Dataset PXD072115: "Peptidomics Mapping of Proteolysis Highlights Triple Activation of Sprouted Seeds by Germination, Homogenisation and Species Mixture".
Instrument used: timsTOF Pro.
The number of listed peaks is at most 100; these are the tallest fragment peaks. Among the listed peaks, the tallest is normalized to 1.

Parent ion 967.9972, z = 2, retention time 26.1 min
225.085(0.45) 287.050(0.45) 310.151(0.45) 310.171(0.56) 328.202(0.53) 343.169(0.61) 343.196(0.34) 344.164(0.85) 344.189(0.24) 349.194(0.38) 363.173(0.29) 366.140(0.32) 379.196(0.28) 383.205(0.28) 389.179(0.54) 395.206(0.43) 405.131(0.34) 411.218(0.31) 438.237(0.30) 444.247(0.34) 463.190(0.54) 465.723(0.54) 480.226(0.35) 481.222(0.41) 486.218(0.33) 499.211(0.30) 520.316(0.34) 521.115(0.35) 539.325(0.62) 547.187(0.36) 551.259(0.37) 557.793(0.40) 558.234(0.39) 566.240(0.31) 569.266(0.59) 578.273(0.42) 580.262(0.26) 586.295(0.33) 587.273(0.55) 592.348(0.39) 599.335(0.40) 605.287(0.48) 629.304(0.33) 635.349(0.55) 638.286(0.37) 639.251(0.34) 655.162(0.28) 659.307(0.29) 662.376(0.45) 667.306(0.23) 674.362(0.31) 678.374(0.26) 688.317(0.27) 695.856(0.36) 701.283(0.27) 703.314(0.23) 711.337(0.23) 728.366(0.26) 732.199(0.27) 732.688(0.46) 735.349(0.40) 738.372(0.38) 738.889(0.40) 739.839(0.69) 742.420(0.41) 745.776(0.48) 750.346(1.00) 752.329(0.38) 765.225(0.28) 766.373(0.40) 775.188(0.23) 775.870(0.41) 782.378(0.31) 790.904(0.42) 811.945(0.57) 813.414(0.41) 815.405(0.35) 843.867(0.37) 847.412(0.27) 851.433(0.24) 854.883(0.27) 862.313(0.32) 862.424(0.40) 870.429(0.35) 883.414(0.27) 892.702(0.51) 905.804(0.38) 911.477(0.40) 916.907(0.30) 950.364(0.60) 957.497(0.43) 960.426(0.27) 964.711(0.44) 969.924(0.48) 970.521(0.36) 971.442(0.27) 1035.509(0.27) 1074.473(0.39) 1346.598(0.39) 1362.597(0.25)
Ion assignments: no assignments
Possible sequences: no confident match
Precursor neutral mass: 1933.980 Da